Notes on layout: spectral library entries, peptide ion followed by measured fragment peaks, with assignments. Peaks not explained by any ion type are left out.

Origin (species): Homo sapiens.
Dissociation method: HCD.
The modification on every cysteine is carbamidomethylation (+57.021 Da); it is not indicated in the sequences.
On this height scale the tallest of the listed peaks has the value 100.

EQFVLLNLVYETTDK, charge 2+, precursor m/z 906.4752
136.076, 11.99 (imm. Y) | 219.149, 15.33 (internal FV-28) | 240.098, 53.22 (b2-18) | 241.082, 12.38 (b2-17) |
247.144, 6.93 (internal FV) | 258.109, 68.65 (b2) | 262.140, 5.96 (y2) | 341.220, 6.45 (internal LLN) |
387.166, 81.93 (b3-18) | 405.177, 52.64 (b3) | 464.234, 26.20 (y4) | 486.236, 48.97 (b4-18) |
504.247, 18.76 (b4) | 593.276, 25.00 (y5) | 599.319, 19.47 (b5-18) | 617.330, 5.34 (b5) |
756.341, 55.71 (y6) | 855.415, 39.21 (y7) | 968.506, 27.47 (y8) | 1064.518, 5.22 (y9-18) |
1082.536, 68.75 (y9) | 1178.587, 6.92 (y10-17) | 1195.624, 80.22 (y10) | 1308.701, 100.00 (y11) |
1407.771, 33.67 (y12) | 1554.837, 29.00 (y13)
Estimated probability: 99%

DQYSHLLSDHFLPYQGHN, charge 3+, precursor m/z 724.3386
110.072, 100.00 (imm. H) | 120.081, 63.82 (imm. F) | 133.061, 23.43 (y1) | 136.076, 37.72 (imm. Y) |
173.129, 15.64 (internal LS-28) | 195.089, 9.13 (internal GH) | 201.124, 16.36 (internal LS) | 216.098, 8.11 (a2) |
226.083, 8.15 (b2-18) | 244.093, 35.86 (b2) | 270.121, 14.58 (y2) | 327.139, 15.54 (y3) |
598.772, 40.21 (b10(2+)) | 672.306, 20.21 (b11(2+)) | 698.285, 8.74 (y6-17) | 715.317, 63.57 (y6) |
728.851, 7.31 (b12(2+)) | 744.332, 7.46 (b6) | 828.400, 11.65 (y7) | 1059.475, 15.11 (b9)
Estimated probability: 99%

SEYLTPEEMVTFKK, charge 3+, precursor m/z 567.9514
120.081, 47.02 (imm. F) | 129.102, 100.00 (y1-18) | 130.086, 14.38 (y1-17) | 136.075, 92.48 (imm. Y) |
147.112, 21.09 (y1) | 171.112, 8.65 (internal TP-28) | 173.128, 18.19 (internal VT-28) | 187.144, 12.08 (internal LT-28) |
189.087, 73.00 (a2) | 199.107, 18.62 (internal TP) | 201.122, 9.96 (internal VT) | 215.139, 14.23 (internal LT) |
217.081, 50.44 (b2) | 227.103, 19.36 (internal PE) | 249.159, 41.46 (internal YL-28) | 275.207, 12.50 (y2) |
276.170, 7.11 (internal FK) | 277.154, 23.82 (internal YL) | 356.144, 17.71 (internal PEE) | 380.141, 10.77 (b3) |
487.186, 9.16 (internal PEEM) | 523.324, 20.24 (y4) | 554.788, 31.69 (y9(2+)) | 605.314, 6.91 (y10(2+)) |
622.392, 8.92 (y5) | 753.433, 8.48 (y6) | 882.470, 14.10 (y7) | 1011.510, 13.62 (y8) |
1108.569, 23.49 (y9)
Estimated probability: 99%